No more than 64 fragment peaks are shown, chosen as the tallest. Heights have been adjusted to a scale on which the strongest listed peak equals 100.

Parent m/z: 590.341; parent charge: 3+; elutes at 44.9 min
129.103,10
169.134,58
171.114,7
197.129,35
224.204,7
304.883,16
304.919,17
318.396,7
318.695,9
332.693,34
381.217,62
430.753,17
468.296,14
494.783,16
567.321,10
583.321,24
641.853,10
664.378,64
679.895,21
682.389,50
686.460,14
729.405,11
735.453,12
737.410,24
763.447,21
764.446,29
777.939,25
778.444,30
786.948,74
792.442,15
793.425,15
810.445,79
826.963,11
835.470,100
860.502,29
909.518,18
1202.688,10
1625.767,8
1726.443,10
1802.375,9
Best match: VPVDRPVPVQVDRPVP [0.99]
Calculated mass: 1767.9996 Da
Share of listed intensity explained: 79%
Backbone bonds with an ion: 14 of 15
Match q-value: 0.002
Protein match: Uncharacterized protein (HERILL_LOCUS8358, A0A7R8URQ8)
Matched peaks:
169.134: a2
197.129: b2
332.693: b6 2+
430.753: b8 2+
468.296: y4
494.783: y9-H2O 2+
567.321: b5
583.321: y5
664.378: b6
679.895: y12 2+
682.389: y6
729.405: b13 2+
735.453: a7
737.410: y13 2+
763.447: b7
777.939: b14 2+
778.444: y14-NH3 2+
786.948: y14 2+
792.442: y7-H2O
793.425: y7-NH3
810.445: y7
826.963: y15-NH3 2+
835.470: y15 2+
860.502: b8
909.518: y8
1202.688: y11

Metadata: Origin (species): Hermetia illucens. Conditions of this sample: material: whole larvae; time: fifth-instar larvae, 24 h after challenge; treatment: untreated control; extract: 8 M urea lysate, ultrafiltration filtrate (peptides). There was no protease digestion in this experiment. Precursors were fragmented using HCD; instrument: Q Exactive HF-X.